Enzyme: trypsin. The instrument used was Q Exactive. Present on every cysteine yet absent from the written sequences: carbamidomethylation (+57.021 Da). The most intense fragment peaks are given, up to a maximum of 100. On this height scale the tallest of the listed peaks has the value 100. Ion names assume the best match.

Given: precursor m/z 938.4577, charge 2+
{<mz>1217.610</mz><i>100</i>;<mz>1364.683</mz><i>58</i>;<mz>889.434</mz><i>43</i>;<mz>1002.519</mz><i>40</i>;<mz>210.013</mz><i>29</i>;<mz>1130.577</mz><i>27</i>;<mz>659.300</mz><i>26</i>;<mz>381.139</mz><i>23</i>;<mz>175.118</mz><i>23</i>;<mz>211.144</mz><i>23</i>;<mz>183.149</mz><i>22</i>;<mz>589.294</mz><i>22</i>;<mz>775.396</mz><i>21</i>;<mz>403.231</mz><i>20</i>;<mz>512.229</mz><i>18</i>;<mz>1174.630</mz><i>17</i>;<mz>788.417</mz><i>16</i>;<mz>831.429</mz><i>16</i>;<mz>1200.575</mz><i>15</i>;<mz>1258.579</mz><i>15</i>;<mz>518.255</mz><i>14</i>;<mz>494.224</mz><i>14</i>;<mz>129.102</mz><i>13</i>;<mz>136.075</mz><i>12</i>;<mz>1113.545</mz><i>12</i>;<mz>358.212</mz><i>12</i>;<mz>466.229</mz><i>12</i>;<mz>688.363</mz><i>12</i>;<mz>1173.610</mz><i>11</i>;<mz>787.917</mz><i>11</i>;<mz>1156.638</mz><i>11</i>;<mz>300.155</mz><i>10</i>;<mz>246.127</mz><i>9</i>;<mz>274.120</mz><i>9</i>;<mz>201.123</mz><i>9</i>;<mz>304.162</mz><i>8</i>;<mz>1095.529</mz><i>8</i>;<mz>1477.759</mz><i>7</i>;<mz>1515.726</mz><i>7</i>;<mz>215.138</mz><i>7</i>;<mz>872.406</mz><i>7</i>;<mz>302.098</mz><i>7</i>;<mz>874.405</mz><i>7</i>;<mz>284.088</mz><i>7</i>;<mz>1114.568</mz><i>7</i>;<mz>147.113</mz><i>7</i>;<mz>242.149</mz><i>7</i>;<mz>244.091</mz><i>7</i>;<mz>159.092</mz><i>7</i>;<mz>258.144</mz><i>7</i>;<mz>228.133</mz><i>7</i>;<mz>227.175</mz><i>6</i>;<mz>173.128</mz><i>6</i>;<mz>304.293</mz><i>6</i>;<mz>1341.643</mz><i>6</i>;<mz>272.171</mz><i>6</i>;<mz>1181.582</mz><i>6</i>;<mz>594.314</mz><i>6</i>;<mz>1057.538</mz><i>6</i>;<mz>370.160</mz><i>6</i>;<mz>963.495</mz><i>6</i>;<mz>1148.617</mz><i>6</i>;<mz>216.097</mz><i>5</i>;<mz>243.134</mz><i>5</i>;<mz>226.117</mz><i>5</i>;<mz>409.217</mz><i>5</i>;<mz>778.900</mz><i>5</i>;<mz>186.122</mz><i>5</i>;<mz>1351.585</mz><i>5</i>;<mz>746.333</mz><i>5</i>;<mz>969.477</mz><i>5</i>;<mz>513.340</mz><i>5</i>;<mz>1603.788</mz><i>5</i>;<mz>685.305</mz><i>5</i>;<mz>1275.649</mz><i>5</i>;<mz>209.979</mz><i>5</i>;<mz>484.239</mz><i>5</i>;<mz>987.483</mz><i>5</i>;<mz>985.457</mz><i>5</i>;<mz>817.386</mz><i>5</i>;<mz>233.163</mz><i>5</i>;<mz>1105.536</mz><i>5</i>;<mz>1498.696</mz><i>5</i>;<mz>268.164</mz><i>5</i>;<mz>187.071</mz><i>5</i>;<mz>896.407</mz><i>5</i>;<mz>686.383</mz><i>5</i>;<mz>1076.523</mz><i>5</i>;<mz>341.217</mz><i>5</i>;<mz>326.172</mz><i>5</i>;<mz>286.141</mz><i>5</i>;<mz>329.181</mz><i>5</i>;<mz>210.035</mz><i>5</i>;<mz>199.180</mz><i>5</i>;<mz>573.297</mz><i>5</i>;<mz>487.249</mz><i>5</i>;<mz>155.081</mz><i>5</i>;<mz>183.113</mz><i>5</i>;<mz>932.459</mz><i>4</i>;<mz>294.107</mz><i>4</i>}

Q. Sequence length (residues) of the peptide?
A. 17 amino acid residues.

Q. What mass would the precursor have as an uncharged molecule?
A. With 1.00728 as the proton mass, (m/z − 1.00728) × 2 = 1874.901 Da.

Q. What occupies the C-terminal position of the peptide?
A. The residue is arginine (R).

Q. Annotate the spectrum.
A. y1 +R at 175.118, y2 +E at 304.162, y3 +V at 403.231, y4 +D at 518.255, y5 +A at 589.294, y6 +V at 688.363, y7 +S at 775.396, y8 +N at 889.434, y9 +L at 1002.519, y10 +Q at 1130.577, y11 +S at 1217.610, y12 +F at 1364.683, y13 +L at 1477.759, y14²⁺ +P at 787.917, b2 +EG at 187.071, b3 +D at 302.098, b5 +PL at 512.229, b6 +F at 659.300, b7 +S at 746.333, b8 +Q at 874.405, b9 +L at 987.483, y8-NH3 at 872.406, y10-NH3 at 1113.545, y11-NH3 at 1200.575, y14-H2O²⁺ at 778.900, b3-H2O at 284.088, b4-H2O at 381.139, b5-H2O at 494.224, b9-H2O at 969.477, b13-NH3 at 1341.643, a5 at 484.239, int. PL-CO at 183.149, int. PL at 211.144, int. SQ at 216.097, int. LN at 228.133, int. QL at 242.149, int. SVA at 258.144, int. VAD at 286.141, int. DPL at 326.172, int. SQL at 329.181, int. PLF at 358.212, int. PLFSQL at 686.383, y14²⁺+i at 788.417

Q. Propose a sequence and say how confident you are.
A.
1) EGDPLFSQLNSVADVER, 99%

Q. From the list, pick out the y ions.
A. y1, y2, y3, y4, y5, y6, y7, y8, y9, y10, y11, y12, y13 and y14.